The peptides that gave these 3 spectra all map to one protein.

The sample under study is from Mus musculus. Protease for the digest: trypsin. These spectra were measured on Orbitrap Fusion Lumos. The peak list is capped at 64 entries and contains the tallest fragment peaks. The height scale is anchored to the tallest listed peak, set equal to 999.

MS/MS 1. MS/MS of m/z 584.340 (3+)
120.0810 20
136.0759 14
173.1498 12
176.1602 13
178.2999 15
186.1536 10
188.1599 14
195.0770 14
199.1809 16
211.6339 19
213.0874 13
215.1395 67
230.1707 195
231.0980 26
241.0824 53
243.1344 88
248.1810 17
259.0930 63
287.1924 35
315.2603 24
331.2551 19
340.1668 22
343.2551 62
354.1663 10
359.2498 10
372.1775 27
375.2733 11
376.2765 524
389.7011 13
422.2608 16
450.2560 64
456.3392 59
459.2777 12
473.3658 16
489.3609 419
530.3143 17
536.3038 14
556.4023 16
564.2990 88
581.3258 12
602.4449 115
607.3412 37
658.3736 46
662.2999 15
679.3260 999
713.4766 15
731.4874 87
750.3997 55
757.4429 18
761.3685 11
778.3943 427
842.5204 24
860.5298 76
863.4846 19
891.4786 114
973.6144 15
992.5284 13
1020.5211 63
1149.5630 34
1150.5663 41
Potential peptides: {"(tmt)-GYNDVIEELLK(tmt)": "99%"}
Interpreted peaks:
- 136.0759: immonium Y
- 215.1395: internal IE-CO
- 230.1707: tag ion
- 231.0980: internal EE-CO
- 241.0824: internal EE-H2O
- 243.1344: internal IE
- 259.0930: internal EE
- 287.1924: b1
- 354.1663: internal IEE-H2O
- 359.2498: y1-NH3
- 372.1775: internal IEE
- 376.2765: y1
- 422.2608: a2
- 450.2560: b2
- 489.3609: y2
- 536.3038: a3
- 564.2990: b3
- 602.4449: y3
- 662.2999: b4-NH3
- 679.3260: b4
- 713.4766: y4-H2O
- 731.4874: y4
- 750.3997: a5
- 761.3685: b5-NH3
- 778.3943: b5
- 842.5204: y5-H2O
- 860.5298: y5
- 863.4846: a6
- 891.4786: b6
- 973.6144: y6
- 992.5284: a7
- 1020.5211: b7
- 1149.5630: b8
- 1150.5663: b8 13C

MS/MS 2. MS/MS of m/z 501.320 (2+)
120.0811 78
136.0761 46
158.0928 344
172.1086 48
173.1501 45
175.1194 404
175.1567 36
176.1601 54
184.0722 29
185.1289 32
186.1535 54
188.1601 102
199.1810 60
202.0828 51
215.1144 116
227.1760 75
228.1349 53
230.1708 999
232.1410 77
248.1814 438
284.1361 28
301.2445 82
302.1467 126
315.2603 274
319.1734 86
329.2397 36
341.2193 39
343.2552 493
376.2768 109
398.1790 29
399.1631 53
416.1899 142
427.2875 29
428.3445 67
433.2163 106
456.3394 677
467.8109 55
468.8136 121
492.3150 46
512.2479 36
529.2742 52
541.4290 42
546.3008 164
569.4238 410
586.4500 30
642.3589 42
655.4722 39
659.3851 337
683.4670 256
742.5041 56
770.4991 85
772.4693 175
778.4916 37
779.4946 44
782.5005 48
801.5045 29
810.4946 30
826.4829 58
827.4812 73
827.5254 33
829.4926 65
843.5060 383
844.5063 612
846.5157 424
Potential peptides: {"(tmt)-LLLNSGR": "99%"}
Interpreted peaks:
- 158.0928: y1-NH3
- 175.1194: y1
- 184.0722: internal NS-H2O
- 199.1810: internal LL-CO
- 202.0828: internal NS
- 215.1144: y2-NH3
- 227.1760: internal LL
- 228.1349: internal LN
- 230.1708: tag ion
- 232.1410: y2
- 302.1467: y3-NH3
- 315.2603: a1
- 319.1734: y3
- 341.2193: internal LLN
- 343.2552: b1
- 416.1899: y4-NH3
- 428.3445: a2
- 433.2163: y4
- 456.3394: b2
- 492.3150: p-H2O++
- 529.2742: y5-NH3
- 541.4290: a3
- 546.3008: y5
- 569.4238: b3
- 642.3589: y6-NH3
- 655.4722: a4
- 659.3851: y6
- 683.4670: b4
- 742.5041: a5
- 770.4991: b5
- 810.4946: b6-NH3
- 827.5254: b6

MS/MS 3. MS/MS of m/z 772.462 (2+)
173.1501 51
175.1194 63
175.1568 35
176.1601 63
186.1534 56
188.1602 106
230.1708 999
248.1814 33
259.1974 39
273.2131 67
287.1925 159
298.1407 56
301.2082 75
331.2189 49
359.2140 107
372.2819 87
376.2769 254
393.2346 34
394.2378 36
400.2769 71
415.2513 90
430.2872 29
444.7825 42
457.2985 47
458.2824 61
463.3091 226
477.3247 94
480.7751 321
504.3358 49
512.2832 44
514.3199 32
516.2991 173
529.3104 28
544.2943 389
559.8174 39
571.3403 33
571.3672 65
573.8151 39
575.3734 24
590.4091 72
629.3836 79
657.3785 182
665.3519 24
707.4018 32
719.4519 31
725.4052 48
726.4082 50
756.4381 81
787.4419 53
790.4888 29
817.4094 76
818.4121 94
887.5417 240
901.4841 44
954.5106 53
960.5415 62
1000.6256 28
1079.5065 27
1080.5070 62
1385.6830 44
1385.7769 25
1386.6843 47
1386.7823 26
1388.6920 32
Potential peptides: {"(tmt)-ANELPAELTK(tmt)": "99%"}
Interpreted peaks:
- 230.1708: tag ion
- 273.2131: a1
- 298.1407: internal PAE
- 301.2082: b1
- 376.2769: y1
- 415.2513: b2
- 477.3247: y2
- 516.2991: a3
- 544.2943: b3
- 590.4091: y3
- 629.3836: a4
- 657.3785: b4
- 719.4519: y4
- 790.4888: y5
- 887.5417: y6
- 954.5106: b7
- 1000.6256: y7
Another precursor seems to contribute: (tmt)-EVITDNLPGSIR (2+, m/z 771.94): y1 175.1194, b2 458.2824, y5 529.3104, b3 571.3672, y7 756.4381, b5 787.4419, b6 901.4841

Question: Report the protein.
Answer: Ankyrin repeat domain 29 (Ankrd29, D3YVV3).

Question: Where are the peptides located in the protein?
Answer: LLLNSGR (30-36), GYNDVIEELLK (222-232), ANELPAELTK (275-284).

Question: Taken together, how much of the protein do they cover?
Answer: The covered part amounts to 28 of 309 residues (9%).